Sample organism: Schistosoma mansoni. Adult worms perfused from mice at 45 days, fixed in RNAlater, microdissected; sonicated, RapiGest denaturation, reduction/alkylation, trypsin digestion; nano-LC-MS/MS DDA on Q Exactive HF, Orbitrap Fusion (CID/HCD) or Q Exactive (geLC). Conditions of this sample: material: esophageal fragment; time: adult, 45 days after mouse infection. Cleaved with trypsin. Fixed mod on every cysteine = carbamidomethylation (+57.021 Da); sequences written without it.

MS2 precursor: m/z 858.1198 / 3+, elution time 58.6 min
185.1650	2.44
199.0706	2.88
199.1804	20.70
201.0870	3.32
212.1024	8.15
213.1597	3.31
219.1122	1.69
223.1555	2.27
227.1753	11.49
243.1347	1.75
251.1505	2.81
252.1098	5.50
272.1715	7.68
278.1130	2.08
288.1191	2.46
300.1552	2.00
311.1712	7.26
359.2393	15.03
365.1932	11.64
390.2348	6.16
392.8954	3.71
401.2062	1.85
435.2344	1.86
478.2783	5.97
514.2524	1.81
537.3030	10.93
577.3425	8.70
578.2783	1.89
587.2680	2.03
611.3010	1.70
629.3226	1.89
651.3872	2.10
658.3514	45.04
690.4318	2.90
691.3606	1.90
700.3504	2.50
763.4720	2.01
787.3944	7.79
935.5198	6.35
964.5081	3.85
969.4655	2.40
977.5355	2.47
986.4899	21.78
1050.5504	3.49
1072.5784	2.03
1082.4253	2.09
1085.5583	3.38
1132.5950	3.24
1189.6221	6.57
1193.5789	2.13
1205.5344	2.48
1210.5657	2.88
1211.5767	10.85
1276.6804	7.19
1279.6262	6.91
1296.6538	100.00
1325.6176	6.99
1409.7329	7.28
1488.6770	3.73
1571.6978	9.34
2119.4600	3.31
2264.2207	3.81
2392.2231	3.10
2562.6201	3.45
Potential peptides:
#1 AVESAELVLNHLPNVQAEPSDAIR [90%]
Calculated mass: 2571.3293 Da
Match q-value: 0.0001
Protein's organism: Schistosoma mansoni
Measured neutral mass: 2571.338 Da
Labelled peaks:
| m/z | ion |
|---|---|
| 185.17 | internal-LV-CO |
| 201.09 | internal-AE |
| 212.10 | internal-PN |
| 213.16 | internal-LV |
| 223.16 | internal-HL-CO |
| 243.13 | internal-EL |
| 251.15 | internal-HL |
| 252.11 | internal-NH |
| 288.12 | internal-ESA |
| 300.16 | b3 |
| 311.17 | internal-PNV |
| 359.24 | y3 |
| 365.19 | internal-LNH |
| 478.28 | internal-LNHL |
| 587.27 | b6 |
| 658.35 | y6 |
| 700.35 | b7 |
| 787.39 | y7 |
| 969.47 | y9-NH3 |
| 986.49 | y9 |
| 1085.56 | y10 |
| 1276.68 | b12 |
| 1279.63 | y12-NH3 |
| 1296.65 | y12 |
| 1409.73 | y13 |
Likely interfering peptide: IIYNCDGDLIFTAAK (2+, m/z 857.43): b2 227.18, y4 390.23, y5 537.30, y7 763.47, y9 935.52, y10 1050.55